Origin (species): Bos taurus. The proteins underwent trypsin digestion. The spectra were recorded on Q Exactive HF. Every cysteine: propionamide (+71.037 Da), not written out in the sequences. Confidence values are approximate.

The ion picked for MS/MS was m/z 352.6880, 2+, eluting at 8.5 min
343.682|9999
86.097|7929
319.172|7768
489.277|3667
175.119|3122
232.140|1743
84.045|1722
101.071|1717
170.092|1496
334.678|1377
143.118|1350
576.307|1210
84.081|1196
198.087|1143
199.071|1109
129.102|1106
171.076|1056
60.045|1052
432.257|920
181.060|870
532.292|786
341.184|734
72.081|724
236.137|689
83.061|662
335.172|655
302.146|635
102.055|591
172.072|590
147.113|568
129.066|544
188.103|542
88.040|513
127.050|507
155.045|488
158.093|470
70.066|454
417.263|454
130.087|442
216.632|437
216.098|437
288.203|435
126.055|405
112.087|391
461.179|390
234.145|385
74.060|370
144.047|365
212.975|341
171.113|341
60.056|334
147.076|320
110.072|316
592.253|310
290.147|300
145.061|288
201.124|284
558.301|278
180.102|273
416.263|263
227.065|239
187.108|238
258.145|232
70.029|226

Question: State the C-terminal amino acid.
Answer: R = arginine.

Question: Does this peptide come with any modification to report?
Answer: None.

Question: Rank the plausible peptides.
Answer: QSGLSGR [99%]

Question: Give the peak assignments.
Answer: 60.045 (Imm-S); 84.045 (Imm-Q-17); 86.097 (Imm-L/I); 101.071 (a1); 112.087 (Imm-R-17); 127.050 (SG-18 internal); 143.118 (GL-28 internal); 145.061 (SG internal); 158.093 (y1-17); 171.113 (GL internal); 175.119 (y1); 188.103 (a2); 198.087 (b2-18); 199.071 (b2-17); 201.124 (LS internal); 216.098 (b2); 216.632 (y4^2+); 232.140 (y2); 236.137 (y5-18^2+); 258.145 (SGL internal); 302.146 (y3-17); 319.172 (y3); 343.682 (precursor-18^2+); 432.257 (y4); 489.277 (y5); 558.301 (y6-18); 576.307 (y6)

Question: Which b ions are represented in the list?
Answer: b2.

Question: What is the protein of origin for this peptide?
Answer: Ceramide synthase 2 (CERS2, Q3ZBF8), residues 106 to 112.

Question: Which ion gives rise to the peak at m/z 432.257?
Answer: The ion observed at m/z 432.257 is y4. It represents the last 4 residues (LSGR), charge 1+.

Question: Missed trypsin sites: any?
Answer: No site was missed.